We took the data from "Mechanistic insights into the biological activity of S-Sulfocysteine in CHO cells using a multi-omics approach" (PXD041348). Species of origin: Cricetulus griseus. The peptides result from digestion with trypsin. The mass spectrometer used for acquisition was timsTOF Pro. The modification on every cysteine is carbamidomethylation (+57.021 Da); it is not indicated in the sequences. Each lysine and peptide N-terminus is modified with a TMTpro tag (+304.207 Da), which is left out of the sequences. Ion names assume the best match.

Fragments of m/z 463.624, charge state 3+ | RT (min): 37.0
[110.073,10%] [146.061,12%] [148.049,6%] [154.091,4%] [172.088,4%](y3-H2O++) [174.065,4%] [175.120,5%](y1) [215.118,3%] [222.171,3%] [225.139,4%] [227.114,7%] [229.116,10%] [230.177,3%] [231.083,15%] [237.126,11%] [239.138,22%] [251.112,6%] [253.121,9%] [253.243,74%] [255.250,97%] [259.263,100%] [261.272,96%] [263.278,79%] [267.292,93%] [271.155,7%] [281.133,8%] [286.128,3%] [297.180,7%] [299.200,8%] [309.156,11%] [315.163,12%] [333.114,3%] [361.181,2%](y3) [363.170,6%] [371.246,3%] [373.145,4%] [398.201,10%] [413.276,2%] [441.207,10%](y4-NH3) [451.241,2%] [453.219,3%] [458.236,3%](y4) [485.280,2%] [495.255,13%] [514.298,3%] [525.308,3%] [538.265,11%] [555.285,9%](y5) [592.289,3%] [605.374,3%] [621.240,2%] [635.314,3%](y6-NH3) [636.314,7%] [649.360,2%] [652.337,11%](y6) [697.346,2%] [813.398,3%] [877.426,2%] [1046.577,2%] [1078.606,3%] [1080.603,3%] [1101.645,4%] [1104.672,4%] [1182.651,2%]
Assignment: KPPPGER
Estimated confidence: good
Molecular formula: C50[13C]14H107N13[15N]4O16; Theoretical neutral mass: 1387.8433 Da; Explained intensity: 5%; Observed mass: 1387.850 Da; Stretches of unproven order: G5-E6